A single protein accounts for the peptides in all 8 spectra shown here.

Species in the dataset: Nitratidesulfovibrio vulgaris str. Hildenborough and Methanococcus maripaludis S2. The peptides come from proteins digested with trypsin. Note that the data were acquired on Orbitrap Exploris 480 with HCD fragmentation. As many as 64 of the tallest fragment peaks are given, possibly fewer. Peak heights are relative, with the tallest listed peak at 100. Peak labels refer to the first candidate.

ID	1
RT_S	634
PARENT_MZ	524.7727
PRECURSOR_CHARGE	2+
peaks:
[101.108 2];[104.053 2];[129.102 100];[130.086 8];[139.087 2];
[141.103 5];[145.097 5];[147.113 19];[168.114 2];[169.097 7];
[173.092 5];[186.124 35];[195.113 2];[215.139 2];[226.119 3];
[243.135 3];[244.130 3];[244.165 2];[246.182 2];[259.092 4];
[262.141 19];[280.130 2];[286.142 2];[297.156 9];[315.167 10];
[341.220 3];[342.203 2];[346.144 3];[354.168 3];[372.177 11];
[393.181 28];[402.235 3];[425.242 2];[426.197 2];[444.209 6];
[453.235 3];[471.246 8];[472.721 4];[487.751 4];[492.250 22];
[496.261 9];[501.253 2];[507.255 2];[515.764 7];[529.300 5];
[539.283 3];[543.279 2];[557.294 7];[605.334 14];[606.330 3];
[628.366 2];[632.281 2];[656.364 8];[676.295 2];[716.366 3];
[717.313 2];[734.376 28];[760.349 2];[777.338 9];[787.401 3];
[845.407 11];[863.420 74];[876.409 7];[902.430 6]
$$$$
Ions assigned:
y1 +K 147.113
y2 +D 262.141
y3 +M 393.181
y4 +V 492.250
y5 +I 605.334
y6 +E 734.376
y7 +E 863.420
y8^2+ +K 496.261
b2 +GK 186.124
b3 +E 315.167
b4 +E 444.209
b5 +I 557.294
b6 +V 656.364
b7 +M 787.401
b8 +D 902.430
y1-H2O 129.102
y1-NH3 130.086
y2-H2O 244.130
y6-H2O 716.366
y7-H2O 845.407
y8-NH3^2+ 487.751
b2-H2O 168.114
b2-NH3 169.097
b3-H2O 297.156
b4-H2O 426.197
b5-H2O 539.283
a5 529.300
a6 628.366
precursor-H2O^2+ 515.764
internal-EI-CO 215.139
internal-EI 243.135
internal-EE 259.092
internal-EIV 342.203
internal-VMD 346.144
internal-EEI-H2O 354.168
internal-EEI 372.177
internal-EEIV 471.246
Imm-K 101.108
Imm-M 104.053
Possible peptides:
1. GKEEIVMDK, 99%

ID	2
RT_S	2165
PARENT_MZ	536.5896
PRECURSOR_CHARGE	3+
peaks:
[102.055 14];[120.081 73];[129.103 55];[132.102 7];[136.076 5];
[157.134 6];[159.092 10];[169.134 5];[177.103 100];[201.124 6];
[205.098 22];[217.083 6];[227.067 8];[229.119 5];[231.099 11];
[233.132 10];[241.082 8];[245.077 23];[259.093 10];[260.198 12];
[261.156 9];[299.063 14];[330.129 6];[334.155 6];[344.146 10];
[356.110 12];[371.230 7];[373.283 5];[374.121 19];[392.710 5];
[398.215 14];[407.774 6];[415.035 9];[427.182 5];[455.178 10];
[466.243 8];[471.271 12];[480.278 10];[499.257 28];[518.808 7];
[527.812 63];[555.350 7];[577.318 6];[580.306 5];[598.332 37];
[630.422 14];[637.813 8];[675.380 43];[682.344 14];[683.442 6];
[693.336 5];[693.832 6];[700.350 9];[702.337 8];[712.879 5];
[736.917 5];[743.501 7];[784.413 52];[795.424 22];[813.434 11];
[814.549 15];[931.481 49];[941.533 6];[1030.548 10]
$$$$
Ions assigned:
y3 +GGK 261.156
y4 +H 398.215
y5 +T 499.257
y6 +V 598.332
y7 +W 784.413
y7^2+ 392.710
y8 +F 931.481
y8^2+ 466.243
y9 +V 1030.548
y10^2+ +E 580.306
y11^2+ +D 637.813
y12^2+ +E 702.337
b2 +GF 205.098
y1-H2O 129.103
y12-H2O^2+ 693.336
a2 177.103
internal-VT 201.124
internal-ED-CO 217.083
internal-ED-H2O 227.067
internal-EV 229.119
internal-ED 245.077
internal-FW 334.155
internal-DEV 344.146
internal-EDE-H2O 356.110
internal-EDE 374.121
Imm-E 102.055
Imm-F 120.081
Imm-W 159.092
y12-H2O^2+ isotope 693.832
Possible peptides:
1. GFEDEVFWVTHGGK, 99%

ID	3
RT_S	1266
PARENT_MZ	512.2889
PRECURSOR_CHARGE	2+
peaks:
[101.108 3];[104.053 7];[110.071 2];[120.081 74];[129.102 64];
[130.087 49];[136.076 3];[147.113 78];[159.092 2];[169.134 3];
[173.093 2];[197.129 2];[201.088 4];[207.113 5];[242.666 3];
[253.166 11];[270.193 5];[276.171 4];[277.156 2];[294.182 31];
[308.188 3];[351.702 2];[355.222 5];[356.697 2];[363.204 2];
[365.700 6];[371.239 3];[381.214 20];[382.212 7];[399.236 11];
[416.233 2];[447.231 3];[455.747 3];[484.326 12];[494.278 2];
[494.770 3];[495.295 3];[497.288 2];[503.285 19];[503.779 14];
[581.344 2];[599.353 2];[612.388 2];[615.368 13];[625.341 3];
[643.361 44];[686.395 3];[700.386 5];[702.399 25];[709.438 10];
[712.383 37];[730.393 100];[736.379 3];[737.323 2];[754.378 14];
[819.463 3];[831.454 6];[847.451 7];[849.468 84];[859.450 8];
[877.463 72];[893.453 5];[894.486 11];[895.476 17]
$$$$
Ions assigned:
y1 +K 147.113
y2 +F 294.182
y3 +S 381.214
y5 +IM 625.341
y6 +E 754.378
y7^2+ +R 455.747
b2 +LR 270.193
b3 +E 399.236
b5 +IM 643.361
b6 +S 730.393
b6^2+ 365.700
b7 +F 877.463
y1-H2O 129.102
y1-NH3 130.087
y2-H2O 276.171
y2-NH3 277.156
y3-H2O 363.204
y6-H2O 736.379
y7-NH3 893.453
y7-NH3^2+ 447.231
b2-NH3 253.166
b3-NH3 382.212
b4-NH3 495.295
b6-H2O 712.383
b6-H2O^2+ 356.697
b7-H2O 859.450
a3 371.239
a5 615.368
a6 702.399
a7 849.468
precursor-H2O^2+ 503.285
precursor-NH3^2+ 503.779
Imm-K 101.108
Imm-M 104.053
Imm-F 120.081
Possible peptides:
1. LREIMSFK, 99%

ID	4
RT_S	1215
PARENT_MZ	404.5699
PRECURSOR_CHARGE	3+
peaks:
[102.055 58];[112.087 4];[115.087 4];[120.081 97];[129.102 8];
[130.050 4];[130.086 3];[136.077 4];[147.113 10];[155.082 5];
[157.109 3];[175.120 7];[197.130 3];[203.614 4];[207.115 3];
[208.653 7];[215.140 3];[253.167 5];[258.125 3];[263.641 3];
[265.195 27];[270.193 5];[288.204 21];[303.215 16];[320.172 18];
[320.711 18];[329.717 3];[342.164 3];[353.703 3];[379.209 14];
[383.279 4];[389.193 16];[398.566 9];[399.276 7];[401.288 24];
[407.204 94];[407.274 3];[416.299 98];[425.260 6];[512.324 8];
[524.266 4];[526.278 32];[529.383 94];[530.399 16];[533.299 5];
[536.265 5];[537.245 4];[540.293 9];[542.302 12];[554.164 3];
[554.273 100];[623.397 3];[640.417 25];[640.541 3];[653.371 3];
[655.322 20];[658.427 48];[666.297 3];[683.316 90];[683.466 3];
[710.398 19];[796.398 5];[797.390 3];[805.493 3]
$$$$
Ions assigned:
y1 +K 147.113
y2 +R 303.215
y3 +L 416.299
y3^2+ 208.653
y4 +I 529.383
y4^2+ 265.195
y5 +E 658.427
y5^2+ 329.717
y6 +F 805.493
b2 +RY 320.172
b3 +S 407.204
b4 +F 554.273
b5 +E 683.316
b5^2+ 342.164
b6 +I 796.398
b8^2+ +LR 533.299
y1-H2O 129.102
y1-NH3 130.086
y3-NH3 399.276
y5-H2O 640.417
y5-H2O^2+ 320.711
b3-H2O 389.193
b4-H2O 536.265
b4-NH3 537.245
a3 379.209
a4 526.278
a5 655.322
precursor-H2O^3+ 398.566
internal-LR 270.193
internal-ILR 383.279
internal-EILR 512.324
Imm-E 102.055
Imm-R-NH3 112.087
Imm-F 120.081
Imm-Y 136.077
Possible peptides:
1. RYSFEILRK, 99%

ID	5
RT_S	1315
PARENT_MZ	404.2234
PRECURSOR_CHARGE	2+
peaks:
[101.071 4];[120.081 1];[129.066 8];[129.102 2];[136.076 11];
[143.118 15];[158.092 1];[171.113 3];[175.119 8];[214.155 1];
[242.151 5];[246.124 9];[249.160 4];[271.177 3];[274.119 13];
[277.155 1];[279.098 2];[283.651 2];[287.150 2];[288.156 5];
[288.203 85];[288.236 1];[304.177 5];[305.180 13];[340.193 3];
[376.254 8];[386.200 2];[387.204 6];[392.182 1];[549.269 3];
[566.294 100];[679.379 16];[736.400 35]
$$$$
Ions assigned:
y1 +R 175.119
y2 +L 288.203
y4 +YD 566.294
y4^2+ 283.651
y5 +I 679.379
y5^2+ 340.193
y6 +G 736.400
b2 +AG 129.066
b3 +I 242.151
y1-NH3 158.092
y2-NH3 271.177
y3-NH3 386.200
y4-NH3 549.269
b4-H2O 387.204
a2 101.071
a3 214.155
internal-GI-CO 143.118
internal-GI 171.113
internal-IY-CO 249.160
internal-IY 277.155
internal-YD 279.098
internal-IYD 392.182
Imm-Y 136.076
Possible peptides:
1. AGIYDLR, 98%

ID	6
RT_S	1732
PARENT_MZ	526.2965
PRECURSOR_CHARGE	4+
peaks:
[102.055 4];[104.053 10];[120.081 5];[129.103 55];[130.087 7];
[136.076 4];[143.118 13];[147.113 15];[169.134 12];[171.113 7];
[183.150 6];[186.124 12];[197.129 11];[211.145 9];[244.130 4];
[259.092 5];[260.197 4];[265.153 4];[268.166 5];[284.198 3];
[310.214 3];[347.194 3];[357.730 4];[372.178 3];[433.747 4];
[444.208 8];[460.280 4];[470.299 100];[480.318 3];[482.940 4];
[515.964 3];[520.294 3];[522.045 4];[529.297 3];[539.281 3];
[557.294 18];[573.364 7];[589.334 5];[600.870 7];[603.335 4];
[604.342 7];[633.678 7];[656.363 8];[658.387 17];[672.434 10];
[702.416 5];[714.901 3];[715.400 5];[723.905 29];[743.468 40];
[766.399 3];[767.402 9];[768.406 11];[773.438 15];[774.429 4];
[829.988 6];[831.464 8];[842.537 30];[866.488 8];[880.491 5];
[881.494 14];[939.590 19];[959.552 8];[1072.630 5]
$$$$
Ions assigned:
y1 +K 147.113
y2 +L 260.197
y5 +NNT 589.334
y6 +L 702.416
y7 +E 831.464
y8 +K 959.552
y9 +I 1072.630
y10^2+ +K 600.870
y11^2+ +D 658.387
y12^2+ +M 723.905
y12^3+ 482.940
y13^2+ +V 773.438
y13^3+ 515.964
y14^2+ +I 829.988
b2 +GK 186.124
b4 +EE 444.208
b5 +I 557.294
b6 +V 656.363
y1-H2O 129.103
y1-NH3 130.087
y12-H2O^2+ 714.901
y12-NH3^2+ 715.400
b5-H2O 539.281
a5 529.297
precursor-NH3^4+ 522.045
internal-EEI 372.178
Imm-E 102.055
Imm-M 104.053
Possible peptides:
1. GKEEIVMDKIKELNNTLK, 99%

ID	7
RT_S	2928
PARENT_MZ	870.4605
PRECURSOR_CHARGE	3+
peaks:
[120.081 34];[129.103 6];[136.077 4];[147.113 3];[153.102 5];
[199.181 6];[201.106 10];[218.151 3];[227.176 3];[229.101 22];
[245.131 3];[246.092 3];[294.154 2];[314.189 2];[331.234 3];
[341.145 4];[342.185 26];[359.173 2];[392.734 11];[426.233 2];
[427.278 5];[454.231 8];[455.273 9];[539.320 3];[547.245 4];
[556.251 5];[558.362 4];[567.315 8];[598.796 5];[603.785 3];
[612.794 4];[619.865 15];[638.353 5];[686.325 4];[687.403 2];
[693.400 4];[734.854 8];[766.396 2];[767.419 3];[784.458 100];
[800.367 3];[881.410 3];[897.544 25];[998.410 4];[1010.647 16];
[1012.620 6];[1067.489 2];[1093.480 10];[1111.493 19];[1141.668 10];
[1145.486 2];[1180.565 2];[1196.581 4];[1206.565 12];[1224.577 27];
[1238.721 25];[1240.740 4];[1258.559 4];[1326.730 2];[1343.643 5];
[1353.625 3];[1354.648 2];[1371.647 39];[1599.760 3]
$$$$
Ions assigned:
y1 +K 147.113
y2 +A 218.151
y3 +L 331.234
y5 +NL 558.362
y6 +E 687.403
y7 +P 784.458
y7^2+ 392.734
y8 +I 897.544
y10 +ML 1141.668
y11 +P 1238.721
y11^2+ 619.865
y12^2+ +F 693.400
b2 +LL 227.176
b8 881.410
b10 +ET 1111.493
b10^2+ 556.251
b11 +L 1224.577
b11^2+ 612.794
b12 +F 1371.647
b12^2+ 686.325
b13^2+ +P 734.854
b14^2+ +M 800.367
y1-H2O 129.103
b10-H2O 1093.480
b10-H2O^2+ 547.245
b11-H2O 1206.565
b11-H2O^2+ 603.785
b12-H2O 1353.625
a2 199.181
a11 1196.581
a12 1343.643
internal-PM-CO 201.106
internal-PM 229.101
internal-FP 245.131
internal-PEN 341.145
internal-PML 342.185
internal-IPEN 454.231
internal-PMLI 455.273
internal-PENLL 567.315
internal-PENLLA 638.353
Imm-F 120.081
Possible peptides:
1. LLDETGHDETLFPMLIPENLLAK, 99%

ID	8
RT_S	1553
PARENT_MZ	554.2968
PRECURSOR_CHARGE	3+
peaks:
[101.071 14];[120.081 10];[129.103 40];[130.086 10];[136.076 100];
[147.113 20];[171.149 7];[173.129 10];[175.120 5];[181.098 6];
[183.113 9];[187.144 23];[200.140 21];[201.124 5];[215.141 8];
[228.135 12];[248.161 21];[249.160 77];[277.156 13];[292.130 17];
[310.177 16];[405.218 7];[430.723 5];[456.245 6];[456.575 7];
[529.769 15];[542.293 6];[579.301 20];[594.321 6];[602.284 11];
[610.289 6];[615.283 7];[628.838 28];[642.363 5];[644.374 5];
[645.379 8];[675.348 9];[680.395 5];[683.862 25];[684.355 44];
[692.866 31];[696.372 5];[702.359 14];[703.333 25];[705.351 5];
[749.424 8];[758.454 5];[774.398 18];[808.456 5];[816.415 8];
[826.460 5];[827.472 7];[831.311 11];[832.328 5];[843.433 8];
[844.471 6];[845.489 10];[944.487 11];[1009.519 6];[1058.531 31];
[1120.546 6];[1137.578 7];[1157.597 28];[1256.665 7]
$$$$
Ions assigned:
y1 +K 147.113
y2 +T 248.161
y5 +RYE 696.372
y6 +F 843.433
y7 +T 944.487
y8 +N 1058.531
y8^2+ 529.769
y9 +V 1157.597
y9^2+ 579.301
y10 +V 1256.665
y10^2+ 628.838
y11^2+ +Q 692.866
y12^2+ +Y 774.398
b2 +LY 277.156
b3 +Q 405.218
y1-H2O 129.103
y1-NH3 130.086
y11-H2O^2+ 683.862
y11-NH3^2+ 684.355
a2 249.160
internal-QV-CO 200.140
internal-QV 228.135
internal-YQ 292.130
Imm-Q 101.071
Imm-F 120.081
Imm-Y 136.076
Possible peptides:
1. LYQVVNTFRYETK, 99%

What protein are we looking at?
Proline--tRNA ligase (proS, Q6LZD3, Methanococcus maripaludis).

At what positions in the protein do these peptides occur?
AGIYDLR (14-20), RYSFEILRK (38-46), LLDETGHDETLFPMLIPENLLAK (47-69), GFEDEVFWVTHGGK (76-89), LYQVVNTFRYETK (124-136), LREIMSFK (144-151), GKEEIVMDK (290-298), GKEEIVMDKIKELNNTLK (290-307).

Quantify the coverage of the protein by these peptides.
They account for 92 of the protein's 460 residues (20%).